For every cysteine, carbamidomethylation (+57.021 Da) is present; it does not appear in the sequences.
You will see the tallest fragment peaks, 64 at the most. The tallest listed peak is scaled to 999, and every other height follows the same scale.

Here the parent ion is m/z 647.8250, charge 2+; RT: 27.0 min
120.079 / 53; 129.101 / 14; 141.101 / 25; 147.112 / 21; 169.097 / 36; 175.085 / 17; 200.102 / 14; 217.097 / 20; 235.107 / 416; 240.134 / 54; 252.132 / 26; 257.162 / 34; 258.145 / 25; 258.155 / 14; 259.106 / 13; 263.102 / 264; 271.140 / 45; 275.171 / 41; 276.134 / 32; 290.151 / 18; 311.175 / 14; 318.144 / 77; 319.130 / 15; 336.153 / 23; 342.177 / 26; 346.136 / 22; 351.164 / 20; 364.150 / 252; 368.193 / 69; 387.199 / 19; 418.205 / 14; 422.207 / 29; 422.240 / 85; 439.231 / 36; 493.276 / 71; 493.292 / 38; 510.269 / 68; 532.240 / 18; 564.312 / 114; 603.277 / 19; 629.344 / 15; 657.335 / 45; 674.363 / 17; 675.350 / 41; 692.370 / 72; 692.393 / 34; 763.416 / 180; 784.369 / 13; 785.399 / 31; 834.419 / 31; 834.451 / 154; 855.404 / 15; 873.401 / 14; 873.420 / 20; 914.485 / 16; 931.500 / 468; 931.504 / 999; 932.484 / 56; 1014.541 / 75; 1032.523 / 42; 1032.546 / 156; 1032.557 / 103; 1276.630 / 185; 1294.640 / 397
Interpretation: DFTPAAQAAFQK (confident)
Formula: C59H87N15O18; Monoisotopic mass: 1293.6354 Da; Precursor mass error: +0.1 ppm; Backbone bonds with an ion: 10 of 11; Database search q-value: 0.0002; Neutral mass: 1293.635 Da
Assigned peaks: 120.079 [imm(F)], 129.101 [y1-H2O+], 141.101 [int(PA-CO)], 147.112 [y1+], 169.097 [int(PA)], 200.102 [int(AQ)], 235.107 [a2+], 240.134 [int(PAA)], 257.162 [y2-H2O+], 258.145 [y2-NH3+], 263.102 [b2+], 271.140 [int(AAQ)], 275.171 [y2+], 276.134 [int(FQ)], 290.151 [int(AAF)], 336.153 [a3+], 342.177 [int(AAQA)], 346.136 [b3-H2O+], 364.150 [b3+], 368.193 [int(PAAQ)], 418.205 [int(QAAF)], 422.240 [y3+], 439.231 [int(PAAQA)], 493.276 [y4+], 510.269 [int(PAAQAA)], 532.240 [b5+], 564.312 [y5+], 603.277 [b6+], 675.350 [y6-NH3+], 692.370 [y6+], 763.416 [y7+], 784.369 [b8-H2O+], 834.451 [y8+], 855.404 [b9-H2O+], 873.401 [b9+], 931.500 [y9+], 1014.541 [y10-H2O+], 1032.546 [y10+], 1294.640 [parent+]

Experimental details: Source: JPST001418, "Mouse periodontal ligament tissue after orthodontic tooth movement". The sample was prepared from Mus musculus. Experimental condition: strain: C57BL/6J; material: periodontal ligament, mesial side (compression); treatment: orthodontic tooth movement (Ni-Ti coil spring, 25 gf); time: 14 days. The enzyme used for digestion was trypsin. For these measurements the instrument was TripleTOF 5600.